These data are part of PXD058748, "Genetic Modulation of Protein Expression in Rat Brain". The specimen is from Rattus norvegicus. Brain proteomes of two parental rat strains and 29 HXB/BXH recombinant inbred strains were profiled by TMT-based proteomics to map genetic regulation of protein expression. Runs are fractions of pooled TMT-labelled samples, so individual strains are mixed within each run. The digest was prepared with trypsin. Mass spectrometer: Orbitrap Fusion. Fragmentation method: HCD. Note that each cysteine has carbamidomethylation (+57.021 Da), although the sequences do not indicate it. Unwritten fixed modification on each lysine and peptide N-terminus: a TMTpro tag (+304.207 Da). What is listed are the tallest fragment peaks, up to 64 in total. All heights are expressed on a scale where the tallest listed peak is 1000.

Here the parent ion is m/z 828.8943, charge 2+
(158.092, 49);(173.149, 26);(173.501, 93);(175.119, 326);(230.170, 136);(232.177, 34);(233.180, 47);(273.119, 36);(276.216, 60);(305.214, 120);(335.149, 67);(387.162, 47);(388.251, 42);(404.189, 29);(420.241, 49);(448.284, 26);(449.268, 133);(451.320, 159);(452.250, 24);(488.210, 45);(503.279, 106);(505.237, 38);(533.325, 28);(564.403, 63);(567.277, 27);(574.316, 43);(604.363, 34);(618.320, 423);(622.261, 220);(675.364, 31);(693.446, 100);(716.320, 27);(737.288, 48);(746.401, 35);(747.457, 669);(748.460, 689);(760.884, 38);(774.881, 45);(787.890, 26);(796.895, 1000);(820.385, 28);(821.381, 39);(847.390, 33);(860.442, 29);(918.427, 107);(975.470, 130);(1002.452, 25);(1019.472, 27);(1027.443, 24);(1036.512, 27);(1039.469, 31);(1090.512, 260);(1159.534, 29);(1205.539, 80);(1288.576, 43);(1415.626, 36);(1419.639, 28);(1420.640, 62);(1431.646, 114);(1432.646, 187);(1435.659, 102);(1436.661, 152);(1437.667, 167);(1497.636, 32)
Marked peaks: 175.12 [y1] | 404.19 [y3] | 505.24 [y4] | 618.32 [y5] | 847.39 [y7] | 918.43 [y8] | 1019.47 [y9] | 1090.51 [y10] | 1205.54 [y11] | 452.25 [b1] | 567.28 [b2] | 1039.47 [b7] | 158.09 [y1-NH3] | 273.12 [y2-NH3] | 387.16 [y3-NH3] | 488.21 [y4-NH3] | 716.32 [y6-NH3] | 1002.45 [y9-NH3] | 503.28 [b2-CH4SO] | 574.32 [b3-CH4SO] | 675.36 [b4-CH4SO] | 746.40 [b5-CH4SO] | 860.44 [b6-CH4SO] | 975.47 [b7-CH4SO] | 796.90 [parent-CH4SO^2+] | 820.39 [parent-NH3^2+] | 305.21 [cleaved tag]
Ranking:
1. M(ox)DATANDITNDR | near certain, 99%
Mods: oxidation on M1; Molecular formula: C59[13C]7H110N18[15N]2O27S; Share of listed intensity explained: 45%; Protein match: Protein disulfide-isomerase A4 (Pdia4, P38659); Position in protein: 581-592; Taxon: Rattus norvegicus; Precursor neutral mass: 1655.774 Da